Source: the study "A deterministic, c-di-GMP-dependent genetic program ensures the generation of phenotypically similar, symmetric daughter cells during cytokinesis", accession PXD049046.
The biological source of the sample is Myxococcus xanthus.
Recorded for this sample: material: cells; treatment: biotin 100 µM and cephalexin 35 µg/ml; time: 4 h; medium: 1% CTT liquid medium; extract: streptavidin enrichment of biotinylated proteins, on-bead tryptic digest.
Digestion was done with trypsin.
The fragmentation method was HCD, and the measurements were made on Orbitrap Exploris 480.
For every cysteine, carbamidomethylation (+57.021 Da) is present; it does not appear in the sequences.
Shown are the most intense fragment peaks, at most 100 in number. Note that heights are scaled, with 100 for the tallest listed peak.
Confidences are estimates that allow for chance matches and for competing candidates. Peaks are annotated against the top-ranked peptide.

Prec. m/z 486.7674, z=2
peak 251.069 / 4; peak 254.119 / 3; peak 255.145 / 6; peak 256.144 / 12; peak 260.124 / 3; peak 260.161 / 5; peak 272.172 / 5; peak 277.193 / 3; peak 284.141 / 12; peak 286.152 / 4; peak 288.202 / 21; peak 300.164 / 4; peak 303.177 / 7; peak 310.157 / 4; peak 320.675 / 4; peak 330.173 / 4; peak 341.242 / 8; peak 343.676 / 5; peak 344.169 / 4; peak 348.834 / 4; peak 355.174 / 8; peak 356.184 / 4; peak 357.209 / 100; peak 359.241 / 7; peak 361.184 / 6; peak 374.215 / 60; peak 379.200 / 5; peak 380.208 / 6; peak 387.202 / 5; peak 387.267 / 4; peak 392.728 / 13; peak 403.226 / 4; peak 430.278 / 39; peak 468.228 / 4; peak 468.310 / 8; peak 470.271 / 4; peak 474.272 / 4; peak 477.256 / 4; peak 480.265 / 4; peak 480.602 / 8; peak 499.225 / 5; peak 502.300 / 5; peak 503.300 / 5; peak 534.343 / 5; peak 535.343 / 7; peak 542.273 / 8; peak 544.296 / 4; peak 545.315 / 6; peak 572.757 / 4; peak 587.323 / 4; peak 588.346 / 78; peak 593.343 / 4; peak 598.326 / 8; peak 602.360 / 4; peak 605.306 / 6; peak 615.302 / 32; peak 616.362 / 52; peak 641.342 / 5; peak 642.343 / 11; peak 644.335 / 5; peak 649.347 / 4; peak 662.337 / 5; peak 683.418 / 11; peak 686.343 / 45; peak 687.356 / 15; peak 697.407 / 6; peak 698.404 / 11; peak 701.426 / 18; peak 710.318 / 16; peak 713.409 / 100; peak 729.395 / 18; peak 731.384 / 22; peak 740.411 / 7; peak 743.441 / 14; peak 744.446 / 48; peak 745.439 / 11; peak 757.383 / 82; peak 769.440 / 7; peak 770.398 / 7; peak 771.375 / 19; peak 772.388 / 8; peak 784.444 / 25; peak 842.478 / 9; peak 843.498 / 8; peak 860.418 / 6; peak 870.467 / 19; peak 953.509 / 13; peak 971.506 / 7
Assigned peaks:
ion	m/z
b3	260.124
y2	288.202
y6^2	357.209
y3	359.241
y7^2	392.728
y4	430.278
y5	616.362
y6	713.409
y7	784.444
ID: TSAPWAALR - firm
Modified residues: none
Molecular formula: C44H69N13O12
Calculated mass: 971.5189 Da
Share of listed intensity explained: 29%
Bond coverage: 6 of 8
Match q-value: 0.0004
Measured neutral mass: 971.520 Da
Probably mixed in: TRELDAALTLAQR, 3+, precursor 486.61. Ions: y2 303.177, y3 374.215, b3 387.202, y5 588.346, y6 701.426, b7 757.383, b8 870.467